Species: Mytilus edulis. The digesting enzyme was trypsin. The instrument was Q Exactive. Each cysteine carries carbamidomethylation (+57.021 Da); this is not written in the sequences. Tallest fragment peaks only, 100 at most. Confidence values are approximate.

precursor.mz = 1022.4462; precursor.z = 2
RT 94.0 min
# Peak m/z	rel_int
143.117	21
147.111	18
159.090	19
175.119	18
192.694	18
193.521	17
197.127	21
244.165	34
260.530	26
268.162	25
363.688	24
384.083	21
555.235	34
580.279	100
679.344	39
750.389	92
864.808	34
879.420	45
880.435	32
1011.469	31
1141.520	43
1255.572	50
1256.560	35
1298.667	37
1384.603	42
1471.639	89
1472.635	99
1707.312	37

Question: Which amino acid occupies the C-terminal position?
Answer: R, arginine.

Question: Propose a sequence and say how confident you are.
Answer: GLSADESENFDEAVNQYR (prob. 0.99)

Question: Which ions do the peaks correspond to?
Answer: 143.12: a2 | 175.12: y1 | 555.24: b6-H2O | 580.28: y4 | 679.34: y5 | 750.39: y6 | 879.42: y7 | 1141.52: y9 | 1255.57: y10 | 1384.60: y11 | 1471.64: y12 | 1472.64: y12 iso1

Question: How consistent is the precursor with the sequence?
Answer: Theoretical m/z = 1022.4481, thus error = -1.9 ppm.

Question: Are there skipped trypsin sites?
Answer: No.